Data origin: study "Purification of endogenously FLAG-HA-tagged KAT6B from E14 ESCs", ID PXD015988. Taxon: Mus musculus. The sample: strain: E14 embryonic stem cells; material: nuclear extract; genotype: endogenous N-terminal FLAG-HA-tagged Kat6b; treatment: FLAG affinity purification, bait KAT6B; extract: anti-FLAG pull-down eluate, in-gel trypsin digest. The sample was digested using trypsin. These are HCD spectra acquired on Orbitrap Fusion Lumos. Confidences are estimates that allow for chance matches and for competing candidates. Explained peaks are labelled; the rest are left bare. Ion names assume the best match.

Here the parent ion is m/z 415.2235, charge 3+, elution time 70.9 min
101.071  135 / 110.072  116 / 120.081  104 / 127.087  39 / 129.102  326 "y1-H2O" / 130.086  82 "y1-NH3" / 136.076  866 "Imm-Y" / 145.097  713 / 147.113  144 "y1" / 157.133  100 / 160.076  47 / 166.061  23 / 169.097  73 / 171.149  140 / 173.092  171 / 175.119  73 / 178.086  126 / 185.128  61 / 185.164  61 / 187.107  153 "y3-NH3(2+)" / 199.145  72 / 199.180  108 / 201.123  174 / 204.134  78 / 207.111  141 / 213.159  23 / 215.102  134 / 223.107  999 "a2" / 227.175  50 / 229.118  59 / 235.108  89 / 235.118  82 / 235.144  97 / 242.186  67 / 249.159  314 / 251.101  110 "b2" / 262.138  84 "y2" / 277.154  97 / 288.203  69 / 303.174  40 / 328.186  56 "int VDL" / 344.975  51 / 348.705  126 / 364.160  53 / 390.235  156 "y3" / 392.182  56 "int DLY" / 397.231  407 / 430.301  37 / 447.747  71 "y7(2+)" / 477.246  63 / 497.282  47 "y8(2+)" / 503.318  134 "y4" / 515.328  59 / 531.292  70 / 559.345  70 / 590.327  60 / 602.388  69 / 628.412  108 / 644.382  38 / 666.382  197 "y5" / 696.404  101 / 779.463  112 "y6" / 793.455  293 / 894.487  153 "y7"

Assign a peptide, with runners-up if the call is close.
SYVDLYLKDK, probability 99%
Further peaks fit a co-eluting peptide: TAYLPHELLGK (3+, m/z 414.57): b2 173.092, y2 204.134, y4 430.301, y5 559.345, y6 696.404, y7 793.455